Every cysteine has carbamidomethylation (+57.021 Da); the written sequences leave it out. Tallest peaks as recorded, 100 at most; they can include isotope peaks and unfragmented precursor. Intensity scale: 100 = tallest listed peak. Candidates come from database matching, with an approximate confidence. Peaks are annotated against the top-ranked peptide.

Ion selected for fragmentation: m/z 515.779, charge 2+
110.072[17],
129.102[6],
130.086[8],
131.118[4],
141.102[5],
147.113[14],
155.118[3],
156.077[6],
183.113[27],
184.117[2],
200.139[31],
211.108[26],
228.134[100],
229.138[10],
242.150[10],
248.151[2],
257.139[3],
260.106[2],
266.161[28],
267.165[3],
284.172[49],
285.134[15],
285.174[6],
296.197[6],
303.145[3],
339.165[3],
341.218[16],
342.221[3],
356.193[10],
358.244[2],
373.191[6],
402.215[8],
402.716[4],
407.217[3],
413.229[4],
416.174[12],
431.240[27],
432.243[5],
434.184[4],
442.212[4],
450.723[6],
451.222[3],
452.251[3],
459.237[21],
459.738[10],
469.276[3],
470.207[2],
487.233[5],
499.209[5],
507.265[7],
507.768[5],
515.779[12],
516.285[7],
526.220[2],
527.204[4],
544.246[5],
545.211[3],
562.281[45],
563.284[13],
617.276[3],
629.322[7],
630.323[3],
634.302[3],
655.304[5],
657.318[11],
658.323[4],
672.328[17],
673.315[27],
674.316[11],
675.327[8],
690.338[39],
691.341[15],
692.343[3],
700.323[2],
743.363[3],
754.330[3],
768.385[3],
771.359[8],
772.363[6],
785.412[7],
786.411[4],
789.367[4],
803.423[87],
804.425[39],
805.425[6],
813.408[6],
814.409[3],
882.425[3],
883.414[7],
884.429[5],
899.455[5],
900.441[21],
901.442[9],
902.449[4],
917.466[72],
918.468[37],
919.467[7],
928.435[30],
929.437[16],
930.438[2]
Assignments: 110.072 = imm(H), 129.102 = y1-H2O, 130.086 = y1-NH3, 147.113 = y1, 200.139 = a2, 211.108 = b2-NH3, 228.134 = b2, 229.138 = b2 isotope, 242.150 = internal LQ, 257.139 = internal FH-CO, 260.106 = internal QM, 266.161 = y2-H2O, 267.165 = y2-H2O isotope, 284.172 = y2, 285.134 = internal FH, 285.174 = y2 isotope, 341.218 = b3, 342.221 = b3 isotope, 356.193 = internal NLQ, 373.191 = internal LQM, 402.215 = y6^2, 402.716 = y6^2 isotope, 413.229 = y3-H2O, 416.174 = internal MFH, 431.240 = y3, 432.243 = y3 isotope, 450.723 = y7-NH3^2, 451.222 = y7-NH3^2 isotope, 452.251 = b4-NH3, 459.237 = y7^2, 459.738 = y7^2 isotope, 469.276 = b4, 487.233 = internal NLQM, 507.265 = precursor-NH3^2, 507.768 = precursor-NH3^2 isotope, 515.779 = precursor^2, 516.285 = precursor^2 isotope, 562.281 = y4, 563.284 = y4 isotope, 673.315 = y5-NH3, 674.316 = y5-NH3 isotope, 690.338 = y5, 691.341 = y5 isotope, 692.343 = y5 2nd isotope, 803.423 = y6, 804.425 = y6 isotope, 805.425 = y6 2nd isotope, 900.441 = y7-NH3, 901.442 = y7-NH3 isotope, 902.449 = y7-NH3 2nd isotope, 917.466 = y7, 918.468 = y7 isotope, 919.467 = y7 2nd isotope
Candidate sequences:
* INLQMFHK: secure
Chemical formula: C47H75N13O11S
Monoisotopic mass: 1029.5430 Da
Explained intensity: 77%
Cleavages seen: 7 of 7
Precursor neutral mass: 1029.543 Da

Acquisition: In terms of species, the sample is from Homo sapiens. Note that fragmentation was by HCD.